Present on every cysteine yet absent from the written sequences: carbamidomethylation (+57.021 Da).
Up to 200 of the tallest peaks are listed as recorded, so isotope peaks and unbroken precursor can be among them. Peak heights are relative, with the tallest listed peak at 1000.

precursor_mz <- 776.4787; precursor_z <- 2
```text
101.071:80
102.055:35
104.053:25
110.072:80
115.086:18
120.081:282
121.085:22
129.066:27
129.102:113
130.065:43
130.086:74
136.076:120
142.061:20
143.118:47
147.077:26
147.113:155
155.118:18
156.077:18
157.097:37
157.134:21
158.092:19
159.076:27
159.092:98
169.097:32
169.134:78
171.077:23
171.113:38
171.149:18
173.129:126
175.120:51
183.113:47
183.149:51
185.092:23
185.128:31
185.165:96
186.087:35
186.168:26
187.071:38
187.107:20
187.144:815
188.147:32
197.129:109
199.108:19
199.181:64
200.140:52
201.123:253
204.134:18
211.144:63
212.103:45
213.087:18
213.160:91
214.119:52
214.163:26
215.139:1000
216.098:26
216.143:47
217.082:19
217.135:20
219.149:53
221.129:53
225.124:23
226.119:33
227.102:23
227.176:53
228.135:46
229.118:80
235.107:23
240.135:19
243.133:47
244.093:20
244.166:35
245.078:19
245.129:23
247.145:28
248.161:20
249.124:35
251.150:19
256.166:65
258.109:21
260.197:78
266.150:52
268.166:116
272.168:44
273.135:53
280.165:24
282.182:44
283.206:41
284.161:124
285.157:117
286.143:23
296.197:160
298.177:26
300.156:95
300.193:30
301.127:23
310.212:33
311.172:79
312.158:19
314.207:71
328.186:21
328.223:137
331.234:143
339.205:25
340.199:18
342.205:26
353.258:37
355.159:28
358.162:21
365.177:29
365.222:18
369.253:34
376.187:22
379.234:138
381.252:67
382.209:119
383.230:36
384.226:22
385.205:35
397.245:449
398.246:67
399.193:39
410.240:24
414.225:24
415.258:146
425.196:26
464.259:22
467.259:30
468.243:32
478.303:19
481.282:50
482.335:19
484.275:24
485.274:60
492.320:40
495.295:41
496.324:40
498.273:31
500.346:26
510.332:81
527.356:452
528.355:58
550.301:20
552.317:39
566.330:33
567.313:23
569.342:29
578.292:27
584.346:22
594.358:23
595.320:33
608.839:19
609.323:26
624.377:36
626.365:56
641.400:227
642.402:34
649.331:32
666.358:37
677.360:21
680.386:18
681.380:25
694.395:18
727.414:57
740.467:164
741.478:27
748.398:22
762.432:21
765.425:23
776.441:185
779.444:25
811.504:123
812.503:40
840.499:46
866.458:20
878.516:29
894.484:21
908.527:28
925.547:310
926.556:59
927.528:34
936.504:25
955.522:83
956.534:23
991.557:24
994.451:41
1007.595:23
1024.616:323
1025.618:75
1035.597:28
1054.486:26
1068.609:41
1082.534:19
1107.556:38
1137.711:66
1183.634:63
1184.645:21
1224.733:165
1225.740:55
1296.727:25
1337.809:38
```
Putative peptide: TLISIVNAVNPVAIK
Match confidence: 99%
Modifications: none; Chemical formula: C71H126N18O20; Precursor mass error: +2.1 ppm; Share of listed intensity explained: 58%; Cleavages seen: 12 of 14; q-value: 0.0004; Protein match: Elongation factor 3A (YEF3, P16521); Protein positions: 113-127; Organism: Saccharomyces cerevisiae; Measured neutral mass: 1550.943 Da; Cleavage: one end was not made by the enzyme
Peak labels:
* 129.10 = y1-H2O+
* 130.09 = y1-NH3+
* 143.12 = int(AV-CO)
* 147.11 = y1+
* 157.13 = int(AI-CO)
* 158.09 = int(NA-CO)
* 171.11 = int(AV)
* 173.13 = int(IS-CO)
* 183.11 = int(IS-H2O)
* 185.13 = int(AI)
* 185.17 = int(IV-CO)
* 186.09 = int(NA)
* 186.17 = int(IV-CO) isotope
* 187.14 = a2+
* 188.15 = a2+ isotope
* 197.13 = b2-H2O+
* 199.18 = int(LI-CO)
* 201.12 = int(IS)
* 212.10 = int(NP)
* 213.16 = int(IV)
* 214.12 = int(VN)
* 214.16 = int(IV) isotope
* 215.14 = b2+
* 216.14 = b2+ isotope
* 227.18 = int(LI)
* 260.20 = y2+
* 268.17 = int(PVA)
* 282.18 = int(SIV-H2O)
* 285.16 = int(VNA)
* 300.19 = int(SIV)
* 310.21 = b3-H2O+
* 311.17 = int(VNP)
* 314.21 = y3-NH3+
* 328.22 = b3+
* 331.23 = y3+
* 381.25 = int(PVAI)
* 382.21 = int(AVNP)
* 384.23 = int(VNAV)
* 397.25 = b4-H2O+
* 398.25 = b4-H2O+ isotope
* 410.24 = int(VNPV)
* 415.26 = b4+
* 510.33 = b5-H2O+
* 527.36 = y5+
* 528.36 = y5+ isotope
* 624.38 = y6-NH3+
* 641.40 = y6+
* 642.40 = y6+ isotope
* 740.47 = y7+
* 811.50 = y8+
* 812.50 = y8+ isotope
* 908.53 = y9-NH3+
* 925.55 = y9+
* 926.56 = y9+ isotope
* 1007.60 = b10-H2O+
* 1024.62 = y10+
* 1025.62 = y10+ isotope
* 1224.73 = y12+
* 1225.74 = y12+ isotope
* 1337.81 = y13+

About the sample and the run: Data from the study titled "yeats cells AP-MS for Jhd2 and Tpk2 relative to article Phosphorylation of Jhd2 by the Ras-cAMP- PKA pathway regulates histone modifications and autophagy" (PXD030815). The sample derives from Saccharomyces cerevisiae. The sample: material: affinity-purified protein complexes from cell lysate; medium: YPD rich medium; time: grown to OD600 1.0; extract: anti-FLAG or IgG bead affinity purification, on-bead trypsin digest. Peptides were generated by digestion with trypsin. Recorded with HCD fragmentation (instrument: Q Exactive HF).